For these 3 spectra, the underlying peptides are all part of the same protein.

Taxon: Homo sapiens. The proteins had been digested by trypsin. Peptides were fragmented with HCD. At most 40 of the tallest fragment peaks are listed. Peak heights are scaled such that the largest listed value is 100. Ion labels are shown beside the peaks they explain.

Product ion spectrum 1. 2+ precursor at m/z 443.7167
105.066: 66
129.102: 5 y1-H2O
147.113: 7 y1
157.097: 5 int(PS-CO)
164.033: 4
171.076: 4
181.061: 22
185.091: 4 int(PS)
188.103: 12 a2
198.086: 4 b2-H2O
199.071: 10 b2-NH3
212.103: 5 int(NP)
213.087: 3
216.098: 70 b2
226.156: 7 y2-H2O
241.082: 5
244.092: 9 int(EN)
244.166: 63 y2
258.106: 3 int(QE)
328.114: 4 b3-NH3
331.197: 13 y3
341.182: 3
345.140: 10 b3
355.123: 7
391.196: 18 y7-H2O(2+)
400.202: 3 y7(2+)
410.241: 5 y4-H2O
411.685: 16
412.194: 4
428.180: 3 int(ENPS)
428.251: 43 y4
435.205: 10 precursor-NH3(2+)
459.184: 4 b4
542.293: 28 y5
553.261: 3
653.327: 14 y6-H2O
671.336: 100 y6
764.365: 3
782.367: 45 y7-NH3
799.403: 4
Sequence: SQENPSPK
P(correct): 99%

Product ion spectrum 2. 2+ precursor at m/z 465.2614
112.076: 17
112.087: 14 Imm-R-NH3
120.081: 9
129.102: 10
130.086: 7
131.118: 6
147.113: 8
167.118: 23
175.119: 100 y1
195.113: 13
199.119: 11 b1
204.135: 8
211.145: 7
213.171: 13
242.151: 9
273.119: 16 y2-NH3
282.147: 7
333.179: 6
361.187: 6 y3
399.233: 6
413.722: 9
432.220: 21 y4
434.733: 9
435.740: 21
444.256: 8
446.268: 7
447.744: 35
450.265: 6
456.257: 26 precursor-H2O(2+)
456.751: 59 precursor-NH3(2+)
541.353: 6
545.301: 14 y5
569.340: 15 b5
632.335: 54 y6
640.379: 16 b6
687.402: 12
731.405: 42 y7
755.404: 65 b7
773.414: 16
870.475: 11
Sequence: (ac)-RVSLAADR
P(correct): 99%

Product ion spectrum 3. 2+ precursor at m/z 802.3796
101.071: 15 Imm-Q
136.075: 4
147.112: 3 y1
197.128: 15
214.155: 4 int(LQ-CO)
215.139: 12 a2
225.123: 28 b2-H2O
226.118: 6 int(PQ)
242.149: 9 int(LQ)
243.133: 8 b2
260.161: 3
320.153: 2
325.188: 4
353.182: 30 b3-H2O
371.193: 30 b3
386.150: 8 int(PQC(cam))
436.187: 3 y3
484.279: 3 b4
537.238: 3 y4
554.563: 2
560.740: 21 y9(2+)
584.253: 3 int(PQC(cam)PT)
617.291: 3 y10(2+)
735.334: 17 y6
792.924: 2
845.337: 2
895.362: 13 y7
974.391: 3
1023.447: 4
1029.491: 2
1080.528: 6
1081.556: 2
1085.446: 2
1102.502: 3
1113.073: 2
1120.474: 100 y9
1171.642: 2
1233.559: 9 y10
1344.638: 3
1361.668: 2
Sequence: (ac)-SLQIPQC(cam)PTTC(cam)EK
P(correct): 99%

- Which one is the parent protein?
  Thyroglobulin (TG, P01266).